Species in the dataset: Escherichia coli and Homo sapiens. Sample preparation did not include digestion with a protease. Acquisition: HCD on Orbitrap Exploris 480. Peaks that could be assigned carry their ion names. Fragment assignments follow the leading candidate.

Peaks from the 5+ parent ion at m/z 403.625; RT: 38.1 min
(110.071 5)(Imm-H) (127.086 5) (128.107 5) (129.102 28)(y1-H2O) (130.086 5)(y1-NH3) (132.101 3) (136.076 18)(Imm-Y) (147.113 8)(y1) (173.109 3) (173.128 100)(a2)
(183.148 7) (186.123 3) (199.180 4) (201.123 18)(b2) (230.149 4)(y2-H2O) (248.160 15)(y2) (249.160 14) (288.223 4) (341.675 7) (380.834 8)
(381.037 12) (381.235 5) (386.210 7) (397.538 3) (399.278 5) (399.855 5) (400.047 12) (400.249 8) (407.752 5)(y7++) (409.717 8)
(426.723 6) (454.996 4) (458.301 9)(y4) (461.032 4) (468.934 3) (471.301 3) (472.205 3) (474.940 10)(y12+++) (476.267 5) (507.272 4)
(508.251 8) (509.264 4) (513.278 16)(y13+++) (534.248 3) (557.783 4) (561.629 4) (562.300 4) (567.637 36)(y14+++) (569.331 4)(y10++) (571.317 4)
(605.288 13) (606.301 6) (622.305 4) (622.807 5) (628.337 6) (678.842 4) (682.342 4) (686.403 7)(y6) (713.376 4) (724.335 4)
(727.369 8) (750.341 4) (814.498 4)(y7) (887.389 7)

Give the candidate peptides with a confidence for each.
SILYDERSVHKVEPITK, 0.99

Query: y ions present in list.
y1, y2, y4, y6, y7, y10, y12, y13 and y14.

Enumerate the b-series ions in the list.
b2.

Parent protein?
Proteasome subunit alpha type-2 (PSMA2, P25787, Homo sapiens), residues 54 to 70.